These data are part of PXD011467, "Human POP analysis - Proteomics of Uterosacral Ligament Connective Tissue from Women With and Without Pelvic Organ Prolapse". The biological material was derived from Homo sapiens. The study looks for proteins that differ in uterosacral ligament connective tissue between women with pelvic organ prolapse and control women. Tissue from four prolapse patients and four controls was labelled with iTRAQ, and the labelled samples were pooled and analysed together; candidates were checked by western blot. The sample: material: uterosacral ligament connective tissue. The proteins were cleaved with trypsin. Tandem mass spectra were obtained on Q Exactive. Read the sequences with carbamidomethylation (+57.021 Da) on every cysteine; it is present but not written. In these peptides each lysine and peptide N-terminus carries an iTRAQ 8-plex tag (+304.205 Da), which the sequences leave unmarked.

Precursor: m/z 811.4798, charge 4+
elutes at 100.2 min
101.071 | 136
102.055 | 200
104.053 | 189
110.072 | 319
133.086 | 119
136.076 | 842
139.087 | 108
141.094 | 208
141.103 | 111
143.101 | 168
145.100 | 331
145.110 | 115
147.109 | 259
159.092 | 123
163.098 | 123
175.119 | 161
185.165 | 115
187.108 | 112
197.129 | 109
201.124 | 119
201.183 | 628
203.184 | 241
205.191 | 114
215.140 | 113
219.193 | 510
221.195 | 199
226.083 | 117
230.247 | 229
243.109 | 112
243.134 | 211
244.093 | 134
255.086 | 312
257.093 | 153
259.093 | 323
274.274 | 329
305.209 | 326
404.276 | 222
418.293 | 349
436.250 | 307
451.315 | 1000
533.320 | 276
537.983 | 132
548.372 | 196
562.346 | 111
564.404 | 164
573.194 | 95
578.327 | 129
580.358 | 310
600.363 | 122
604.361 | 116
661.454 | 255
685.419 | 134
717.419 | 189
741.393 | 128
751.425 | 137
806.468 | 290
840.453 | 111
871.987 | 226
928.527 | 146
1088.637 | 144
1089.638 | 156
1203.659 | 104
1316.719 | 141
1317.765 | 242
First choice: KVTFN[Deamidated]GLNQMIVIELGTNPLK
Match confidence: 0.85
Modifications: deamidation on N5
Calculated monoisotopic mass: 3241.8876 Da
Precursor mass error: +0.8 ppm
Source protein: Decorin (DCN, P07585)
Location: 167-187
Precursor neutral mass: 3241.890 Da
Annotated peaks: 101.071 is immonium Q; 102.055 is immonium E; 104.053 is immonium M; 305.209 is cleaved tag; 451.315 is y1; 564.404 is y2; 600.363 is b5 2+; 661.454 is y3; 685.419 is b7 2+; 806.468 is b9 2+; 871.987 is b10 2+; 928.527 is b11 2+